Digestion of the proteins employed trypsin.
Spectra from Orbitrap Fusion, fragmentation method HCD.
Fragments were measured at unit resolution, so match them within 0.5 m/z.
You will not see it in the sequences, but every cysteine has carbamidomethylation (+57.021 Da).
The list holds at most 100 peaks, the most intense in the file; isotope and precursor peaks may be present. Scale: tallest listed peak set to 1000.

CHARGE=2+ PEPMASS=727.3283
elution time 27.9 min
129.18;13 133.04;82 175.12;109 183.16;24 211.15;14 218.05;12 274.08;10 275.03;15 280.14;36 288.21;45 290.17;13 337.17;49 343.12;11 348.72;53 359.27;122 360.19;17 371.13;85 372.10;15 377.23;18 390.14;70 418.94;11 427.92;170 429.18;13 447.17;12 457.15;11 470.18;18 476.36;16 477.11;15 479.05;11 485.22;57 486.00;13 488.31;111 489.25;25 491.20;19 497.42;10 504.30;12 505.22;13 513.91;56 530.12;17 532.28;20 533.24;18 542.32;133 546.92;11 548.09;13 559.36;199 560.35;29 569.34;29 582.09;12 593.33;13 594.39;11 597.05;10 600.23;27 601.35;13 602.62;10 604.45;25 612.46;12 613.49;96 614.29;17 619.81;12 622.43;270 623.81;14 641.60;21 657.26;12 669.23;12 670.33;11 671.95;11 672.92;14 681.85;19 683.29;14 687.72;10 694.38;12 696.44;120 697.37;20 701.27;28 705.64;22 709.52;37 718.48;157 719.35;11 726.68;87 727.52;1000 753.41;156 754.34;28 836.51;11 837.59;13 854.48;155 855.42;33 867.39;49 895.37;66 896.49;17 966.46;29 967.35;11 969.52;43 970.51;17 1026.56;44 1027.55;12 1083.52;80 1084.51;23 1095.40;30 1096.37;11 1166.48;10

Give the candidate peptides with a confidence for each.
1. (pyro)-QVCGGDTGHAEAIR | 99%

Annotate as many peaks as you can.
622.43 y12²⁺ | 559.36 y5 | 427.92 y8²⁺ | 718.48 parent-H2O²⁺ | 753.41 y7 | 854.48 y8 | 542.32 y5-NH3 or y11²⁺ | 359.27 y3 | 696.44 y6 | 488.31 y4 | 175.12 y1 | 371.13 b3 | 1083.52 y11 | 895.37 b9 | 485.22 b5 | 513.91 y10²⁺ | 867.39 a9 | 288.21 y2 | 1026.56 y10 | 969.52 y9 | 855.42 y8+i | 1095.40 b11 | 966.46 b10 | 560.35 y5+i | 701.27 b7 | 754.34 y7+i | 600.23 b6 | 489.25 y4+i | 183.16 a2 | 1084.51 y11+i | 697.37 y6+i | 377.23 y7²⁺ | 360.19 y3+i | 896.49 b9+i | 970.51 y9+i | 372.10 b3+i | 683.29 b7-H2O | 211.15 b2 | 601.35 b6+i | 1027.55 y10+i | 457.15 a5 | 343.12 a3 | 1096.37 b11+i | 836.51 y8-H2O | 967.35 b10+i | 1166.48 b12

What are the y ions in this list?
y1, y2, y3, y4, y5, y6, y7, y8, y9, y10, y11 and y12.

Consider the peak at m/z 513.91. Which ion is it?
m/z: 513.91 | Ion: y10²⁺ | Description: the last 10 residues (GDTGHAEAIR), charge 2+

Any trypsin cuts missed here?
No.

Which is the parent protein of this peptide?
Peptide methionine sulfoxide reductase MsrA (msrA, A0ABU5LT10, Sphingomonas sanguinis), residues 44 to 57.